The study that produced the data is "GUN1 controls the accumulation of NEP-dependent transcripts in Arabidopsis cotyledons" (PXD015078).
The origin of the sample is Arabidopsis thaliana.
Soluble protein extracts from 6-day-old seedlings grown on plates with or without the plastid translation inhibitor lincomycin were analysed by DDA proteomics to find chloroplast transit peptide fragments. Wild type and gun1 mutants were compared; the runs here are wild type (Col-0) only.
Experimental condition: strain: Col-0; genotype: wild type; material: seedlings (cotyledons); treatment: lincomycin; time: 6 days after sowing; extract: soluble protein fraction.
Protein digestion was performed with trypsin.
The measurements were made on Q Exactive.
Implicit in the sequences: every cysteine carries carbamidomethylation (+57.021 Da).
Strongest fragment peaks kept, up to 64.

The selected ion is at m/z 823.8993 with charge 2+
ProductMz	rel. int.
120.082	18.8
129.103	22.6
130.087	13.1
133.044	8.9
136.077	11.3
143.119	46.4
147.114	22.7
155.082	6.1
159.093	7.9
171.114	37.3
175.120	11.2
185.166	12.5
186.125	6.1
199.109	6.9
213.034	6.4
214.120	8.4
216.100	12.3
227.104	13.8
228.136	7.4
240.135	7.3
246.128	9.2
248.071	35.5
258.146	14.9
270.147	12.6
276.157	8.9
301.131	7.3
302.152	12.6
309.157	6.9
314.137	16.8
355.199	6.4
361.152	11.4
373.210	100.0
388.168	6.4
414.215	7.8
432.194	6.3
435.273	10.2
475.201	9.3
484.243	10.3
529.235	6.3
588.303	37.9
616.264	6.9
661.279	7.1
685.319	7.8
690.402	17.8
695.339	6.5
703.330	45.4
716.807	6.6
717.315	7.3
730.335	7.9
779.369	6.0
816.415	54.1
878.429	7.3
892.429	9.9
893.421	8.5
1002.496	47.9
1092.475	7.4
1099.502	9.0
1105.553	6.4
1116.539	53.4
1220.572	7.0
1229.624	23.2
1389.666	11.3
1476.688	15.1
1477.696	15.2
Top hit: AVSCLNWLDSQPEK
Match probability: 99%
Molecular formula: C71H111N19O24S; Monoisotopic mass: 1645.7770 Da; Mass error: +4.3 ppm; Cleavages seen: 11 of 13; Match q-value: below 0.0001; Stretches of unproven order: A1-V2, S10-Q11
Labelled peaks: 129.103 = y1-H2O, 130.087 = y1-NH3, 133.044 = immonium C(cam), 143.119 = a2, 147.114 = y1, 159.093 = immonium W, 171.114 = b2, 199.109 = PE-CO internal, 216.100 = SQ internal, 227.104 = PE internal, 228.136 = LN internal, 240.135 = b3-H2O, 248.071 = SC internal, 258.146 = b3, 276.157 = y2, 301.131 = NW internal, 355.199 = y3-H2O, 373.210 = y3, 388.168 = CLN internal, 414.215 = LNW internal, 475.201 = SCLN internal, 484.243 = y4-NH3, 588.303 = y5, 685.319 = y6-H2O, 703.330 = y6, 730.335 = y12-NH3²⁺, 816.415 = y7, 1002.496 = y8, 1116.539 = y9, 1229.624 = y10, 1389.666 = y11, 1476.688 = y12, 1477.696 = y12 iso1